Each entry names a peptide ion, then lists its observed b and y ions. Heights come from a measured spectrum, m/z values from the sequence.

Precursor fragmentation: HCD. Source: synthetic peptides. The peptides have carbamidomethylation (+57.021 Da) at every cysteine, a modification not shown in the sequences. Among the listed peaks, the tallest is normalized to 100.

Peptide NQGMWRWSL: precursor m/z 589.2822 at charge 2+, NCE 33
132.102	6	y1+
219.134	7	y2+
243.109	23	b2+
300.130	11	b3+
405.213	1	y3+
561.314	13	y4+
747.394	32	y5+
773.351	4	b6+
878.434	17	y6+
935.456	100	y7+
959.430	1	b7+
1046.463	7	b8+
1063.514	2	y8+

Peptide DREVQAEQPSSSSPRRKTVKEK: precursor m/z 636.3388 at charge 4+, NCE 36
147.113	2	y1+
314.656	11	b5++
350.175	10	b6++
401.178	3	b3+
414.696	11	b7++
478.725	1	b8++
500.246	13	b4+
529.637	25	y14+++
615.338	1	y16+++
628.305	24	b5+
639.017	1	y17+++
699.342	21	b6+
701.910	3	y12++
745.426	7	y13++
756.400	1	b20+++
793.952	100	y14++
799.414	4	b21+++
828.385	20	b7+
857.982	14	y15++
922.503	3	y16++
956.443	5	b8+
958.021	2	y17++

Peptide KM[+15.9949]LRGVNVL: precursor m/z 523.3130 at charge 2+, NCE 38
132.102	37	y1+
231.170	18	y2+
273.165	1	b4++
276.138	4	b2+
301.676	1	b5++
345.213	6	y3+
351.210	14	b6++
408.231	79	b7++
457.766	14	b8++
545.323	6	b4+
602.344	5	b5+
657.404	14	y6+
701.413	18	b6+
770.488	42	y7+
815.456	100	b7+
914.524	11	b8+
917.524	18	y8+

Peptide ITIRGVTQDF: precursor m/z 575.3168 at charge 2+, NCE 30
166.086	100	y1+
215.139	28	b2+
281.113	66	y2+
409.172	10	y3+
435.264	5	b8++
484.324	13	b4+
492.777	19	b9++
640.414	51	b6+
741.462	45	b7+
822.410	8	y7+
869.520	80	b8+
935.495	17	y8+
984.547	60	b9+
1036.542	22	y9+

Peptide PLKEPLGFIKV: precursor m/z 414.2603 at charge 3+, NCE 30
118.086	24	y1+
211.144	29	b2+
234.644	13	b4++
246.181	99	y2+
253.670	6	y4++
283.171	80	b5++
339.239	17	b3+
339.713	27	b6++
359.265	34	y3+
368.224	3	b7++
387.250	11	y7++
441.758	11	b8++
468.282	60	b4+
506.334	12	y4+
515.818	10	y9++
562.347	3	b10++
563.355	100	y5+
565.334	19	b5+
572.360	9	y10++
676.439	10	y6+
678.419	4	b6+
735.440	5	b7+
773.492	19	y7+
882.508	17	b8+
902.535	10	y8+
995.592	4	b9+

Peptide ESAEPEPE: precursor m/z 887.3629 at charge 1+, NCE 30
148.060	3	y1+
217.082	1	b2+
245.113	100	y2+
288.119	5	b3+
374.156	2	y3+
417.162	13	b4+
471.209	29	y4+
514.214	4	b5+
643.257	8	b6+

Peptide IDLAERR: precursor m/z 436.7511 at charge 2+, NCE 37
175.119	53	y1+
229.118	22	b2+
266.154	8	y4++
322.696	100	y5++
331.220	8	y2+
342.202	5	b3+
380.209	16	y6++
460.263	4	y3+
531.300	10	y4+
644.384	6	y5+
698.383	2	b6+
759.411	8	y6+

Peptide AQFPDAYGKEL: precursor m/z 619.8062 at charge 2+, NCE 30
132.102	17	y1+
200.103	71	b2+
261.145	2	y2+
347.171	14	b3+
389.239	8	y3+
444.224	3	b4+
446.261	20	y4+
446.724	53	y8++
520.258	19	y9++
609.324	14	y5+
630.288	2	b6+
680.361	16	y6+
795.388	11	y7+
892.441	100	y8+
1039.510	6	y9+
1167.568	2	y10+

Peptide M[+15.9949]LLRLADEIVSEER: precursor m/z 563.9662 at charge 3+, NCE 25
175.119	3	y1+
260.622	2	y4++
261.127	6	b2+
304.162	8	y2+
310.156	15	y5++
322.202	4	b5++
357.720	6	b6++
366.698	6	y6++
374.211	2	b3+
415.234	12	b7++
433.204	12	y3+
479.755	59	b8++
520.236	89	y4+
530.312	1	b4+
536.297	14	b9++
585.831	4	b10++
619.305	100	y5+
643.396	3	b5+
658.844	6	y11++
714.433	8	b6+
715.386	24	y12++
732.389	14	y6+
771.928	6	y13++
829.460	9	b7+
861.431	4	y7+
958.503	72	b8+
976.458	6	y8+
1071.587	34	b9+

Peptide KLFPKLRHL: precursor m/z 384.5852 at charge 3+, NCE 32
132.102	7	y1+
242.186	5	b2+
269.161	11	y2+
333.724	13	y5++
382.250	100	y6++
389.255	7	b3+
425.262	25	y3+
455.785	24	y7++
486.307	3	b4+
512.327	4	y8++
538.346	62	y4+
666.441	43	y5+
763.494	90	y6+
910.562	9	y7+

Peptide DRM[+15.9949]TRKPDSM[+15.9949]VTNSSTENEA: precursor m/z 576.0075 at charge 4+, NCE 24
219.098	13	y2+
333.140	23	y3+
450.548	9	b11+++
484.231	37	b12+++
508.751	9	b8++
522.245	36	b13+++
551.256	32	b14+++
563.231	11	y5+
580.266	23	b15+++
613.949	25	b16+++
656.963	100	b17+++
675.319	15	b11++
677.298	7	y18+++
694.977	78	b18+++
725.842	18	b12++
737.992	26	b19+++
782.864	20	b13++
869.896	14	b15++
920.420	9	b16++
984.941	14	b17++